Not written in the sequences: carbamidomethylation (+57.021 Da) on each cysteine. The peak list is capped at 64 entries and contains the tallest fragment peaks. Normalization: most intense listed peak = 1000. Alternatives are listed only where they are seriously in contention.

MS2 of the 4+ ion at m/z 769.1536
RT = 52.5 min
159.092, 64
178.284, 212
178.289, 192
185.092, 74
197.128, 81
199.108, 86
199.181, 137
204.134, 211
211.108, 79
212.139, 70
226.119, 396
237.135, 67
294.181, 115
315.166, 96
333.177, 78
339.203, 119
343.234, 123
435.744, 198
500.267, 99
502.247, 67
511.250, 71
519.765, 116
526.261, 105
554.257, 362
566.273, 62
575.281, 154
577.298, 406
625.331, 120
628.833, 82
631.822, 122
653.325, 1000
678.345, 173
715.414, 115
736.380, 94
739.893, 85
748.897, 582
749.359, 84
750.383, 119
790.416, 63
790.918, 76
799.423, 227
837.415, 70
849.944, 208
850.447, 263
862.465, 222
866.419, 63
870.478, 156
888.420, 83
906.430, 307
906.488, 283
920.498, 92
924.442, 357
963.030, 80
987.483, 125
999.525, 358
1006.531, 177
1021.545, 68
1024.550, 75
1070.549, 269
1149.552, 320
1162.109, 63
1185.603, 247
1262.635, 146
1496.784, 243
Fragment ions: y2 at 204.13, y3 at 333.18, y5 at 577.30, y6 at 678.35, y8 at 862.47, y9 at 999.53, y9²⁺ at 500.27, y10 at 1185.60, y13 at 1496.78, y13²⁺ at 748.90, y14²⁺ at 799.42, y15²⁺ at 849.94, y16²⁺ at 906.49, y17²⁺ at 963.03, b5 at 554.26, b6 at 653.33, b7 at 750.38, b8 at 837.42, b9 at 924.44, b10²⁺ at 511.25, b11 at 1149.55, b11²⁺ at 575.28, b12 at 1262.64, b12²⁺ at 631.82, y3-H2O at 315.17, y13-H2O²⁺ at 739.89, y14-H2O²⁺ at 790.42, b9-H2O at 906.43, b10-H2O²⁺ at 502.25, b11-H2O²⁺ at 566.27, a5 at 526.26, a6 at 625.33, PS internal at 185.09, VP internal at 197.13, TP internal at 199.11, PQ internal at 226.12, HV internal at 237.14, PQL internal at 339.20, imm. W at 159.09, y14-H2O²⁺+i at 790.92, y15²⁺+i at 850.45
Candidates, best first:
1) SSELHVPSSPQLITTPTLWHLATPFEGK (99%)
PTMs: none | Formula: C141H217N35O42 | Error: -2.2 ppm | Explained intensity: 75% | From protein: Isochorismate synthase EntC (entC, P0AEJ3) | Location: 257-284 | Species: Escherichia coli | Measured neutral mass: 3072.585 Da | Residues the ladder does not order: S1-H5, P16-L18, L21-A22, P24-F25, G27-K28

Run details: The sample material stems from Escherichia coli. Conditions of this sample: run type: fraction series; strain: K12; material: affinity pull-down eluate from cell lysate; genotype: SPA-tagged nusG; treatment: anti-FLAG pull-down, bait NusG; extract: sulfo-SDA crosslinked tryptic peptides, peptide size exclusion fraction; fraction: SEC fraction 06. Digestion was done with trypsin. For these measurements the instrument was Orbitrap Fusion Lumos.